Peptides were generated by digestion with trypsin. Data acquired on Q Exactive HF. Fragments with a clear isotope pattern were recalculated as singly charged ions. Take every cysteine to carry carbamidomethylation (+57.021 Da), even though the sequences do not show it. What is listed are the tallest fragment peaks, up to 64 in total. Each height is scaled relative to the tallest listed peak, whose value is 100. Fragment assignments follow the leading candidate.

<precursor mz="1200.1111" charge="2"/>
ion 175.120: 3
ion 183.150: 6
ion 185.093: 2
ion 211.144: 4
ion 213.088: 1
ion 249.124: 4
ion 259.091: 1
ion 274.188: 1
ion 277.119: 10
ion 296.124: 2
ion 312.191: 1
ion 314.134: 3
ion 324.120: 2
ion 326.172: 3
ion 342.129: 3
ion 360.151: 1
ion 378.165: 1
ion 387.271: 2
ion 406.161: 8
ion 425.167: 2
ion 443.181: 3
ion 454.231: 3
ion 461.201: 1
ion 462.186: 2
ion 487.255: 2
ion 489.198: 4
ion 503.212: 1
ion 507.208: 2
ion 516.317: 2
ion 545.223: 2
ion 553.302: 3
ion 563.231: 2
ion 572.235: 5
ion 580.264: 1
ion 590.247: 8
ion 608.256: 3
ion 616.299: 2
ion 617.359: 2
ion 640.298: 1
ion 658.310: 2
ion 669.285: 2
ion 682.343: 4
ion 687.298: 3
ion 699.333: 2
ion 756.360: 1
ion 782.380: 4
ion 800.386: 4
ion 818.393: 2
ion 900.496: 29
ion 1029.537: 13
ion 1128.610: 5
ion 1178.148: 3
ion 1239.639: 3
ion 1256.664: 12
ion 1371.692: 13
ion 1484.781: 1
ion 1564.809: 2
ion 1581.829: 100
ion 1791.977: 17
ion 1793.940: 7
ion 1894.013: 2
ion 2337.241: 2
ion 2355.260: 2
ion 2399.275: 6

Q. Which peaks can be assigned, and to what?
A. y1 175.12, y2 274.19, y3 387.27, y4 516.32, y5 617.36, y7 900.50, y8 1029.54, y9 1128.61, y10 1256.66, y11 1371.69, y12 1484.78, y13 1581.83, y15 1791.98, b2 277.12, b3 406.16, b4 507.21, b5 608.26, b7 818.39, y10-NH3 1239.64, y13-NH3 1564.81, b4-H2O 489.20, b5-H2O 590.25, b6-H2O 687.30, b7-H2O 800.39, a2 249.12, a3 378.17, a5 580.26, internal-PI-CO 183.15, internal-PI 211.14, internal-EE 259.09, internal-TPI 312.19, internal-PID 326.17, internal-PIDQ 454.23, internal-PIDQV 553.30, internal-PIDQVE 682.34

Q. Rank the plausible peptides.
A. FEETTPIPIDQVEPWTEIVR [very high]

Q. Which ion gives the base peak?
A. Ion: y13. m/z: 1581.829. Corresponds to the last 13 residues (PIDQVEPWTEIVR), charge 1+.

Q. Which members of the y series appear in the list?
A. y1, y2, y3, y4, y5, y7, y8, y9, y10, y11, y12, y13 and y15.